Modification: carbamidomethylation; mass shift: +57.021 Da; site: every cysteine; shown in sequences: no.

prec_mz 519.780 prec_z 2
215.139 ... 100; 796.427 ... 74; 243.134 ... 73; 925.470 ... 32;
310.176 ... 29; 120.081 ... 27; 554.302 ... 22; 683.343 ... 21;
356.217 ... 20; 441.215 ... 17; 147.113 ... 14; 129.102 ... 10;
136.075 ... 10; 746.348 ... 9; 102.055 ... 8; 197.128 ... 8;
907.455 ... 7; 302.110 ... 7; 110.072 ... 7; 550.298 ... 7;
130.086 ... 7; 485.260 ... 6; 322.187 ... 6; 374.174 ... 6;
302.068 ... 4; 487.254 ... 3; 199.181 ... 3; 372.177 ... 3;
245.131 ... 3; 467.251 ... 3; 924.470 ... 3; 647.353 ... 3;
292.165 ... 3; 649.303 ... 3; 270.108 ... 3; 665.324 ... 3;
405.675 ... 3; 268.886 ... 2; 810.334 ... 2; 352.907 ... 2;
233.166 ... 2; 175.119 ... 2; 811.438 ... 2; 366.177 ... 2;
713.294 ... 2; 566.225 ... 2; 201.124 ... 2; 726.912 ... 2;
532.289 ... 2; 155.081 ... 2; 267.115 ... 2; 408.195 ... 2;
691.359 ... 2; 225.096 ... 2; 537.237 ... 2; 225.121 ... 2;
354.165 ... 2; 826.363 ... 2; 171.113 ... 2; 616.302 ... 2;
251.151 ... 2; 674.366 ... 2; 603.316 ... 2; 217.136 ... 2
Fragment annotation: y1 +K 147.11 | y2 +Y 310.18 | y3 +M 441.22 | y4 +L 554.30 | y5 +E 683.34 | y6 +L 796.43 | y7 +E 925.47 | b2 +LE 243.13 | b3 +L 356.22 | b4 +E 485.26 | y1-H2O 129.10 | y1-NH3 130.09 | y2-H2O 292.17 | y7-H2O 907.46 | b2-H2O 225.12 | b4-H2O 467.25 | a2 215.14 | int LM-CO 217.14 | int LM 245.13 | int ELE-H2O 354.17 | int ELE 372.18 | int ELM 374.17 | int LMY 408.20 | int LELM 487.25 | int ELMY 537.24 | immonium E 102.06 | immonium Y 136.08
Rank 1: LELELMYK
Confidence in the match: confident
Modified residues: none
Molecular formula: C48H79N9O14S
Calculated monoisotopic mass: 1037.5467 Da
Intensity explained: 78%
Bonds covered: 7 of 7
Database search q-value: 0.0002
Measured neutral mass: 1037.545 Da
Order not shown by the fragments: none

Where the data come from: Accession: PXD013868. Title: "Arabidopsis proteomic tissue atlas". This one is from Arabidopsis thaliana. Proteolysis was carried out with trypsin. Acquisition: HCD on Q Exactive HF.